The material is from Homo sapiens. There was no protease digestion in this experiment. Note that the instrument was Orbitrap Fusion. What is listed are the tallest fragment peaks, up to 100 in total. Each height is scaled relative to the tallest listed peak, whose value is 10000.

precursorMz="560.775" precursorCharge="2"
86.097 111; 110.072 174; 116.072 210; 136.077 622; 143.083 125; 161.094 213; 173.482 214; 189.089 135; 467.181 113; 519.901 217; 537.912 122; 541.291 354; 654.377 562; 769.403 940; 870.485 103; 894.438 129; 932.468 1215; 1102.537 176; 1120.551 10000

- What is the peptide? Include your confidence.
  {"STYDITRGHA": "99%"}

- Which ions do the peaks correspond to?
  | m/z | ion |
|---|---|
| 86.097 | immonium L/I |
| 110.072 | immonium H |
| 136.077 | immonium Y |
| 161.094 | a2 |
| 189.089 | b2 |
| 467.181 | b4 |
| 541.291 | y5 |
| 654.377 | y6 |
| 769.403 | y7 |
| 894.438 | b8 |
| 932.468 | y8 |
| 1120.551 | precursor |

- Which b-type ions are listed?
  b2, b4 and b8.

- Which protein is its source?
  Protein PRRC1 (PRRC1, Q96M27), residues 137 to 146.

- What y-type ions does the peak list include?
  y5, y6, y7 and y8.